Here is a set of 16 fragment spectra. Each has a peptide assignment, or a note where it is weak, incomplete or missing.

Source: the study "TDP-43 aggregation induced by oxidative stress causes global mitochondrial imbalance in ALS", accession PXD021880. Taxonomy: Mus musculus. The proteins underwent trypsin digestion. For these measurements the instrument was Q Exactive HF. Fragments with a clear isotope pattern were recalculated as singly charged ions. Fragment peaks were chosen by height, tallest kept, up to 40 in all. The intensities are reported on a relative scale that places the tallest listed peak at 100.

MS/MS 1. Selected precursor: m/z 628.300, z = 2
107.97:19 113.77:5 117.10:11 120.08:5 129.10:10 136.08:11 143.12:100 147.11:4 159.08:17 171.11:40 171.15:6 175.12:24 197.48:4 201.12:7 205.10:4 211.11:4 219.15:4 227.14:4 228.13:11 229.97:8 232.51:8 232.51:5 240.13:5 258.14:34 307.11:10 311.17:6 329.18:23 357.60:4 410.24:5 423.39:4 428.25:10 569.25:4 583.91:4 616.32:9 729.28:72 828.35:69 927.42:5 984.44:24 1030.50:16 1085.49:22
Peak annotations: 136.08 imm. Y, 143.12 a2, 159.08 int TG, 171.11 b2, 175.12 y1, 201.12 int VT, 240.13 int VTG-H2O, 258.14 int VTG, 311.17 b4-H2O, 329.18 b4, 410.24 b5-H2O, 428.25 b5, 569.25 y4, 729.28 y5, 828.35 y6, 927.42 y7, 984.44 y8, 1085.49 y9
Peptide call: AVTGVVC[Carbamidomethyl]YAC[Carbamidomethyl]R, probability 99%

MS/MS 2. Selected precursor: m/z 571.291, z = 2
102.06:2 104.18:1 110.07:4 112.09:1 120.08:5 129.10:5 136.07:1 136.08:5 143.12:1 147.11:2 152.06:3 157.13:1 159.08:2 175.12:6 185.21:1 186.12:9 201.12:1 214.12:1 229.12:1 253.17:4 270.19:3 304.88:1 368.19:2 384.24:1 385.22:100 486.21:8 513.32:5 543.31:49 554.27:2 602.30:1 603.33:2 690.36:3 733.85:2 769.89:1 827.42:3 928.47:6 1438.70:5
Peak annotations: 102.06 imm. E, 110.07 imm. H, 112.09 imm. R-NH3, 175.12 y1, 186.12 a2, 214.12 b2, 603.33 y4, 690.36 y5, 827.42 y6, 928.47 y7
Peptide call: NVTHSWIER, probability 90%

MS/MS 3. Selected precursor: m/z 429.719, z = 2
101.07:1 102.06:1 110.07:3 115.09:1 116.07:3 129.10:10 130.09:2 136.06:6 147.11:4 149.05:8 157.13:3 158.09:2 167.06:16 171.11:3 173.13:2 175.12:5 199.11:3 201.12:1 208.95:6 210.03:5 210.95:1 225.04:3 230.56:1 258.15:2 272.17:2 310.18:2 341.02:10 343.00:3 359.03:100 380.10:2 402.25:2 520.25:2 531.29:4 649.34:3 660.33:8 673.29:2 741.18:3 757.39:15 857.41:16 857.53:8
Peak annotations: 101.07 imm. Q, 102.06 imm. E, 158.09 y1-NH3, 171.11 a2, 175.12 y1, 199.11 b2, 402.25 y3, 531.29 y4, 660.33 y5, 757.39 y6
Peptide call: TPEEQVR, probability 98%

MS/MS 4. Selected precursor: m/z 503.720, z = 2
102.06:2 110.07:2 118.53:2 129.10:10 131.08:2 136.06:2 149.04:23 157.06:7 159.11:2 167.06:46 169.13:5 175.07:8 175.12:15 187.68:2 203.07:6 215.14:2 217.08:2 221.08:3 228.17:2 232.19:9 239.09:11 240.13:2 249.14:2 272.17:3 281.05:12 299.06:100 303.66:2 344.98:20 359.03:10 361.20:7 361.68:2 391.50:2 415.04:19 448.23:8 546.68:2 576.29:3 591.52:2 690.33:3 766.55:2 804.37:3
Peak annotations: 175.07 a2, 175.12 y1, 203.07 b2, 361.20 y2, 448.23 y3, 576.29 y4, 690.33 y5, 804.37 y6
Peptide call: SDNNQSWR, probability 90%

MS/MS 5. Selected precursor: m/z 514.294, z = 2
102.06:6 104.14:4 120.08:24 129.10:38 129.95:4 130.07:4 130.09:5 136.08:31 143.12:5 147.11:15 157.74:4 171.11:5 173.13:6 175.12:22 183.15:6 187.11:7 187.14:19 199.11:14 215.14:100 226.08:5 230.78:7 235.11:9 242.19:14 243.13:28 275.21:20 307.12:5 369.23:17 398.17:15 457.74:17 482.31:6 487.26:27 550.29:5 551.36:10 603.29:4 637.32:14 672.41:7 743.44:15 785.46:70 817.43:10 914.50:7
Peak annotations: 102.06 imm. E, 120.08 imm. F, 129.10 y1-H2O, 130.09 y1-NH3, 136.08 imm. Y, 147.11 y1, 215.14 a2, 235.11 int SF, 242.19 int IK, 243.13 b2, 275.21 y2, 398.17 int SFY, 551.36 y4, 785.46 y6, 914.50 y7
Peptide call: LESFYIKK, probability 99%

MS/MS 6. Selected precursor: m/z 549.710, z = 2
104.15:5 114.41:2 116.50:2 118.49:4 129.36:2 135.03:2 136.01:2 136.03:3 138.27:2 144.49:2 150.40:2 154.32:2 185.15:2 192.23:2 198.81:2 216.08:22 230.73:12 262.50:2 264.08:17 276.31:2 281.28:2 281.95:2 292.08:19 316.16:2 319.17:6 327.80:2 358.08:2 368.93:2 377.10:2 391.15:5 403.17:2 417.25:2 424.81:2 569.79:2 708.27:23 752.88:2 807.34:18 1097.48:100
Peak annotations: 264.08 a2, 292.08 b2, 319.17 y3, 391.15 b3, 708.27 y7, 807.34 y8
Peptide call: C[Carbamidomethyl]MVC[Carbamidomethyl]GGDGSR, probability 90%

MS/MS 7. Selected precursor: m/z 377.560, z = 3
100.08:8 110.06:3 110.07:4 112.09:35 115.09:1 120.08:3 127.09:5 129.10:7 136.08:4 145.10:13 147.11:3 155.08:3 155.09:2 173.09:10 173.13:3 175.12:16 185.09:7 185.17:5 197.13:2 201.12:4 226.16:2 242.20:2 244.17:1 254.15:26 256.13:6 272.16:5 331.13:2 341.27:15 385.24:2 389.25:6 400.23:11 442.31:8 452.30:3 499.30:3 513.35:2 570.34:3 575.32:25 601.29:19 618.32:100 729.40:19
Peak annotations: 112.09 imm. R-NH3, 145.10 a2, 155.08 b2-H2O, 173.09 b2, 175.12 y1, 244.17 a3, 254.15 b3-H2O, 272.16 b3, 385.24 b4, 570.34 y5-H2O, 729.40 y7-NH3
Peptide call: ATVLTGVRTGR, probability 90%

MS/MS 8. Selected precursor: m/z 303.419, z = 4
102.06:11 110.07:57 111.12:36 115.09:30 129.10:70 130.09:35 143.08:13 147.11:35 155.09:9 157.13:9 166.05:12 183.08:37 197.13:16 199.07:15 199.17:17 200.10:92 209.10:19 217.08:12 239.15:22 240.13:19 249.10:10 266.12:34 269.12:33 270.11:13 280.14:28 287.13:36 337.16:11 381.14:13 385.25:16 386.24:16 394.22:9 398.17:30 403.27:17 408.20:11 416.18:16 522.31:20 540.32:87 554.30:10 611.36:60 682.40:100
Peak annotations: 102.06 imm. E, 110.07 imm. H, 115.09 int AA-CO, 129.10 y1-H2O, 130.09 y1-NH3, 143.08 int AA, 147.11 y1, 183.08 b2-NH3, 199.07 int SE-H2O, 200.10 b2, 209.10 int AH, 217.08 int SE, 266.12 int HQ, 269.12 b3-H2O, 270.11 b3-NH3, 280.14 int AAH, 287.13 b3, 337.16 int AHQ, 385.25 y3-H2O, 386.24 y3-NH3, 394.22 int HQK, 398.17 b4-H2O, 403.27 y3, 408.20 int AAHQ, 416.18 b4, 522.31 y4-H2O, 540.32 y4, 611.36 y5, 682.40 y6
Peptide call: AQSELAAHQKK, probability 99%

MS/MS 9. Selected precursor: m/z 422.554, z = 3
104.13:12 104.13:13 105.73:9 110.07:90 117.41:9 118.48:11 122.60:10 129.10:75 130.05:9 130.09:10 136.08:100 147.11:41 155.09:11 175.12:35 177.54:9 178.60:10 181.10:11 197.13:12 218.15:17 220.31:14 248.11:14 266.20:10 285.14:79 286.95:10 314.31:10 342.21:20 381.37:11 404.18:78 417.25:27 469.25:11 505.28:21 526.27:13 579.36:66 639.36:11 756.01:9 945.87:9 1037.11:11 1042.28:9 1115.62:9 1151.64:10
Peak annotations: 129.10 y1-H2O, 130.09 y1-NH3, 136.08 imm. Y, 147.11 y1, 218.15 y2, 342.21 b4, 417.25 y4, 505.28 b5
Peptide call: KGGVYSQEQAAK, probability 90%

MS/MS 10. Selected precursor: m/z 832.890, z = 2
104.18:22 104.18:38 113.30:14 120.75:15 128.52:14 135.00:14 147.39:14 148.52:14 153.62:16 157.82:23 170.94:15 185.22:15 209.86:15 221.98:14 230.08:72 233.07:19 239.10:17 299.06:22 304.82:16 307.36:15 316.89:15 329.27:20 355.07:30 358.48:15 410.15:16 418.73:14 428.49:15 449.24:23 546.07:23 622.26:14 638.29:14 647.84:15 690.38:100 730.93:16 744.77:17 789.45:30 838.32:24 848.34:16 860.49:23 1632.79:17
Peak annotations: 230.08 b2, 449.24 y5, 690.38 y8, 789.45 y9, 860.49 y10
Peptide call: NDGSQSDTAVGALGTSGK, probability 90%

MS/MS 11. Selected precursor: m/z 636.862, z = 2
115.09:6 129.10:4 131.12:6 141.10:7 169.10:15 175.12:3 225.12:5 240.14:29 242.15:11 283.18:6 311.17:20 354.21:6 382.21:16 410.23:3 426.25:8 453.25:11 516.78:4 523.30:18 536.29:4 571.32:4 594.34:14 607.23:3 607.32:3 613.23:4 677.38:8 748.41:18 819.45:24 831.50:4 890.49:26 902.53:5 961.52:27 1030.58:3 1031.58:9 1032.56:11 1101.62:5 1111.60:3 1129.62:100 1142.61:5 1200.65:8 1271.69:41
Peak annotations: 129.10 y1-H2O, 225.12 b2-NH3, 242.15 b2, 571.32 y11-H2O²⁺, 831.50 y8, 902.53 y9, 1031.58 y10, 1142.61 y11-NH3
Peptide call: IQEAGTEVVKAK, probability 90%

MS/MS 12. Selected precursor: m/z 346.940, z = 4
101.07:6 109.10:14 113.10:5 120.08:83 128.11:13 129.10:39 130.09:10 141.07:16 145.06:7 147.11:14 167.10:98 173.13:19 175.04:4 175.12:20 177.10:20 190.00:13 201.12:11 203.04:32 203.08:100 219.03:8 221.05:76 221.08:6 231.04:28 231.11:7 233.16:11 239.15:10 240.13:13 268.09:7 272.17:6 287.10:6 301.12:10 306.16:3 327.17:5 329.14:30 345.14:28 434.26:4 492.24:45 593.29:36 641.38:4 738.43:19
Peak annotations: 101.07 imm. Q, 120.08 imm. F, 129.10 y1-H2O, 130.09 y1-NH3, 147.11 y1, 641.38 y5, 738.43 y6
Peptide call: ADGFQKPPHFIK, probability 90%

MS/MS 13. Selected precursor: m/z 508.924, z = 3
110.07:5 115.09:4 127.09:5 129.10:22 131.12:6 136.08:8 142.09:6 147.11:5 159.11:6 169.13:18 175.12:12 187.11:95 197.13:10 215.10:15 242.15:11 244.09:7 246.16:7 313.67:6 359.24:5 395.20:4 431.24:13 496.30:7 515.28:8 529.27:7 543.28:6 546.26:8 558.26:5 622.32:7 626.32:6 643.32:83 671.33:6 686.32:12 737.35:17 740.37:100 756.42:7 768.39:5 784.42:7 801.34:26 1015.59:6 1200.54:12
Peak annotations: 136.08 imm. Y, 175.12 y1, 756.42 a8, 784.42 b8
Peptide call: QAALEVTARYC[Carbamidomethyl]SR, probability 60%

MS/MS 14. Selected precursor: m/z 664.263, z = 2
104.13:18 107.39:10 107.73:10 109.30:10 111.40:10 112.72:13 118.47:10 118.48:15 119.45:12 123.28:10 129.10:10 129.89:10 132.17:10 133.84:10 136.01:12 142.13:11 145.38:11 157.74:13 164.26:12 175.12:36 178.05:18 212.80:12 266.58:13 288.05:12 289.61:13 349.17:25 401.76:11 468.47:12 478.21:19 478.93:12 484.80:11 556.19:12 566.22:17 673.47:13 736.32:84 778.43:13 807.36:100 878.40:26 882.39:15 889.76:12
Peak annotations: 175.12 y1, 566.22 y4, 736.32 y6, 807.36 y7, 878.40 y8
Peptide call: SSDC[Carbamidomethyl]AAGLC[Carbamidomethyl]C[Carbamidomethyl]AR, probability 90%

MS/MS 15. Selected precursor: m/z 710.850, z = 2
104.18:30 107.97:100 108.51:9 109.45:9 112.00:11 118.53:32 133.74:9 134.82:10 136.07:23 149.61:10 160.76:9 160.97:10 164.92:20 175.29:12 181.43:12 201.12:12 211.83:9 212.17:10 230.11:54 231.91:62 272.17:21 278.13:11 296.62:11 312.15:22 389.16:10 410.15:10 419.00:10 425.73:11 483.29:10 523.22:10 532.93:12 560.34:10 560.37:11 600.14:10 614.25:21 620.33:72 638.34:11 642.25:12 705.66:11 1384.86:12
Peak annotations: 230.11 b2, 272.17 y2, 620.33 y5
Peptide call: TQQSAGIDPNHPR, probability 90%

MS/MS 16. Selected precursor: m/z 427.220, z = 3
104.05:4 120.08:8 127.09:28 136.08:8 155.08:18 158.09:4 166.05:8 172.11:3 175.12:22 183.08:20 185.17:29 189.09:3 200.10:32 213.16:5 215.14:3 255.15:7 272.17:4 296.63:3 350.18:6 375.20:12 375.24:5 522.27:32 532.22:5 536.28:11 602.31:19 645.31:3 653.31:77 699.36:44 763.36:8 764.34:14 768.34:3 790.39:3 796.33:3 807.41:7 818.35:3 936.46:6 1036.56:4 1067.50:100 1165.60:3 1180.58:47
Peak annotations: 104.05 imm. M, 136.08 imm. Y, 158.09 y1-NH3, 175.12 y1, 185.17 a2, 213.16 b2, 255.15 y2-NH3, 272.17 y2, 532.22 int MERD, 536.28 y4, 790.39 y6-NH3, 807.41 y6, 936.46 y7, 1067.50 y8, 1180.58 y9
Peptide call: VIMERDTYPR, probability 99%